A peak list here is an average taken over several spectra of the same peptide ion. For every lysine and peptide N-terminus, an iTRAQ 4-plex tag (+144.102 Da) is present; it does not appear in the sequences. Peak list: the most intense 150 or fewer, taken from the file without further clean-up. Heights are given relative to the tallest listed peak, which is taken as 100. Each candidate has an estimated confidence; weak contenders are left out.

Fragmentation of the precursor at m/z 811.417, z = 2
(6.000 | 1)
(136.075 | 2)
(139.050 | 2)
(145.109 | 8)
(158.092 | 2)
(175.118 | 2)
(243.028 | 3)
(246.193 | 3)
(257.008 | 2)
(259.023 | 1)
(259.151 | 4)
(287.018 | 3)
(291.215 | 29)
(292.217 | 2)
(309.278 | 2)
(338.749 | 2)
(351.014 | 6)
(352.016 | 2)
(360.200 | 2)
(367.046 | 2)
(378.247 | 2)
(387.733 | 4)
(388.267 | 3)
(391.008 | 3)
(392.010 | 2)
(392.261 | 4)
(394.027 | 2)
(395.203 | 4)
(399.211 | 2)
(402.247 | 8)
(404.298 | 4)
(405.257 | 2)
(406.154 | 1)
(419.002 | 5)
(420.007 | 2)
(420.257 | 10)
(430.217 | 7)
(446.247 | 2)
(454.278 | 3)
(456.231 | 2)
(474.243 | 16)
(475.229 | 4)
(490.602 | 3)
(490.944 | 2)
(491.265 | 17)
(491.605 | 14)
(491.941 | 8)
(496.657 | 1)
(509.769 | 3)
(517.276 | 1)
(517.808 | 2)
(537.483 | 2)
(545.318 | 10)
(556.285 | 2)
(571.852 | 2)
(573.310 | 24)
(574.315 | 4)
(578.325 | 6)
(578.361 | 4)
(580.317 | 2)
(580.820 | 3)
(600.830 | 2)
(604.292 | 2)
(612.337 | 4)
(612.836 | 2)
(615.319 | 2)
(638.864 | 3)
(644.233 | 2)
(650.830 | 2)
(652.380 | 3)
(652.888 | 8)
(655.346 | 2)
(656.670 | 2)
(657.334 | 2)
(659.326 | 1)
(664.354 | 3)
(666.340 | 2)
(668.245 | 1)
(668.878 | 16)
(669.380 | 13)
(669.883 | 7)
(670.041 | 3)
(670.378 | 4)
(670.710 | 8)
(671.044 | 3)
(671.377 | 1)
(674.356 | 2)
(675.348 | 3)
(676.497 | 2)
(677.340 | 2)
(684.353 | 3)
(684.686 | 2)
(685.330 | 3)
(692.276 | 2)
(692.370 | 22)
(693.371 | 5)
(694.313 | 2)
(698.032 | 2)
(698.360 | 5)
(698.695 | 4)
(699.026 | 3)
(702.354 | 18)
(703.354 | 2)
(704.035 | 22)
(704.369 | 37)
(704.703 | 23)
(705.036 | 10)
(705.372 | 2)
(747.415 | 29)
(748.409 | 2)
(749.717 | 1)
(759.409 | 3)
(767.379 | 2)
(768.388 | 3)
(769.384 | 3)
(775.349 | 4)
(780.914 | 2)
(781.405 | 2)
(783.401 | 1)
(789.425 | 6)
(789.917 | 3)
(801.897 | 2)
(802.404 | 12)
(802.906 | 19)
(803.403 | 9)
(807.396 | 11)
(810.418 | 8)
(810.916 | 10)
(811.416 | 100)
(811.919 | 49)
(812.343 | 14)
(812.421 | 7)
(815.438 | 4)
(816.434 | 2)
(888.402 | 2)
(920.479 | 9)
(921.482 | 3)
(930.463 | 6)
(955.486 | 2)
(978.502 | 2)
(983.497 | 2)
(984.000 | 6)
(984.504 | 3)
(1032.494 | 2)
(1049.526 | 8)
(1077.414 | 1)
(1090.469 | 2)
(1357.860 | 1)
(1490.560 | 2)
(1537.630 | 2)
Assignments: y1 (291.22), y2 (420.26), y4 (578.33), y5 (692.37), y6 (807.40), y7 (920.48), y8 (1049.53), b1 (259.15), b2 (360.20), b3 (474.24), b4 (573.31), b5 (702.35), b6 (815.44), b7 (930.46), y2-18 (402.25), y5-18 (674.36), y5-17 (675.35), y8-17 (1032.49), b3-18 (456.23), b4-17 (556.29), b5-17 (685.33), a3 (446.25), a4 (545.32), p-18^2 (802.40), p-17^2 (802.91), p^2 (811.42), intact tag (145.11), y1 iso1 (292.22), b4 iso1 (574.32), y5 iso1 (693.37), b5 iso1 (703.35), p-17^2 iso1 (803.40), p^2 iso1 (811.92), p^2 iso2 (812.42), b6 iso1 (816.43), y7 iso1 (921.48)
Peptide matches:
1) NTNVEIDNSAEK - very strong
Mods: only the fixed ones | Elemental formula: C61[13C]6H112N18[15N]2O26 | Calculated monoisotopic mass: 1620.8199 Da | Intensity explained: 47% | Residues the ladder does not order: S9-A10

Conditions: Sample: Plasmodium falciparum. MS/MS fragmentation: HCD.